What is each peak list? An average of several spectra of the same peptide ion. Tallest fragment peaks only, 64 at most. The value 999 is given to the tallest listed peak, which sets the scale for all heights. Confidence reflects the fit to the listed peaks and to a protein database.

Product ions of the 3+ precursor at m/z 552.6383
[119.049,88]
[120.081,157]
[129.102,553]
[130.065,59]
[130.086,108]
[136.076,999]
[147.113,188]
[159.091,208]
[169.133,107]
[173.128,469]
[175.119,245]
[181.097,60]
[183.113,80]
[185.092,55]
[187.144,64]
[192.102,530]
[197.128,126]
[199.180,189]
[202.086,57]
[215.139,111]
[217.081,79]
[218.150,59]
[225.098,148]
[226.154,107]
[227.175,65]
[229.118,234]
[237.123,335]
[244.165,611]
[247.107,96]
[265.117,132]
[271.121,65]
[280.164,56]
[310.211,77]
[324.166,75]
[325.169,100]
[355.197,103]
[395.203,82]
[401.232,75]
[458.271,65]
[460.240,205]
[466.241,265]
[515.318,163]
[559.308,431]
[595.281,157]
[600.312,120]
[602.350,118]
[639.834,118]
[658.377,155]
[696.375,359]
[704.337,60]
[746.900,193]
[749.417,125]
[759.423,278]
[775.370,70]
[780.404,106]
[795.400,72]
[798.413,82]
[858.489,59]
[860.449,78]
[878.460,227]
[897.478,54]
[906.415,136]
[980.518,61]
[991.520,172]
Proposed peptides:
1) VKADWPTVTVVSEPK (secure, 99%)
Modifications: none
Theoretical neutral mass: 1654.8930 Da
Share of listed intensity explained: 32%
Backbone bonds with an ion: 8 of 14
Protein match: Uncharacterized oxidoreductase YdgJ (ydgJ, P77376)
Species: Escherichia coli
Stretches of unproven order: V1-W5, P6-T7, S12-E13
Peaks accounted for: 129.102 y1-H2O; 130.086 y1-NH3; 147.113 y1; 159.091 imm. W; 226.154 y2-H2O; 244.165 y2; 355.197 y3-H2O; 401.232 internal TVTV; 460.240 y4; 559.308 y5; 600.312 b5; 658.377 y6; 759.423 y7; 780.404 b7-H2O; 798.413 b7; 858.489 y8; 897.478 b8; 980.518 b9-H2O

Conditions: The biological material was derived from Escherichia coli. Fragmentation | HCD.